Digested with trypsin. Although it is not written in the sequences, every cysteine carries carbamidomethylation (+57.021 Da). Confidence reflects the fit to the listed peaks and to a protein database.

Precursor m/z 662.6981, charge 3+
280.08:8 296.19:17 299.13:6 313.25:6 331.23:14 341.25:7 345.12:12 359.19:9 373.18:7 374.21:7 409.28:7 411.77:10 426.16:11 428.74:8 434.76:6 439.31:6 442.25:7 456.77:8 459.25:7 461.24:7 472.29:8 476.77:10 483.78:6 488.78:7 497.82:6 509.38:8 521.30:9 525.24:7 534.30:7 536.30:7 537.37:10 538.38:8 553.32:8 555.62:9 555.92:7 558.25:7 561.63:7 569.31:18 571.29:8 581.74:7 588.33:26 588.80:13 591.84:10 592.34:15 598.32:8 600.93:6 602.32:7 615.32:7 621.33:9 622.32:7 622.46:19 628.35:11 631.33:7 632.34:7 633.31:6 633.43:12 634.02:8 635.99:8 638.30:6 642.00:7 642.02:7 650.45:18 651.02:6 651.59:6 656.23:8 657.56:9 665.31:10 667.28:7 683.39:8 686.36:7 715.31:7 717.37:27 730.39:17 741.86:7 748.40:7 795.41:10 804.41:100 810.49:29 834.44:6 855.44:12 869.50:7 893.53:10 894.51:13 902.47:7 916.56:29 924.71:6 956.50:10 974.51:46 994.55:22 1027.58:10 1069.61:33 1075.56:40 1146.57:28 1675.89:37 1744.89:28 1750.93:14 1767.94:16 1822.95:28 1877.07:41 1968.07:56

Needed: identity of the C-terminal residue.
That is lysine (K).

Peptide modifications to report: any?
No, nothing to report.

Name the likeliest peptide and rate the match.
{"KLPVVLCTTGLSEEQLAK": "99%"}

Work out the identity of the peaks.
331.23: y3, 359.19: y6²⁺, 409.28: internal-LPVV, 442.25: y4-NH3, 459.25: y8²⁺, 537.37: b5, 569.31: internal-PVVLC, 571.29: y5-NH3, 588.33: y5, 588.80: y11²⁺, 591.84: b11²⁺, 592.34: b11²⁺ isotope, 622.46: a6, 633.43: b6-NH3, 650.45: b6, 717.37: y6, 804.41: y7, 810.49: b7, 893.53: b8-H2O, 894.51: b8-NH3, 956.50: y9-H2O, 974.51: y9, 1069.61: b10, 1075.56: y10, 1744.89: y16, 1750.93: b16-H2O, 1822.95: b17-NH3

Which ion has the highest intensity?
m/z 804.41: y7, the last 7 residues (SEEQLAK), charge 1+.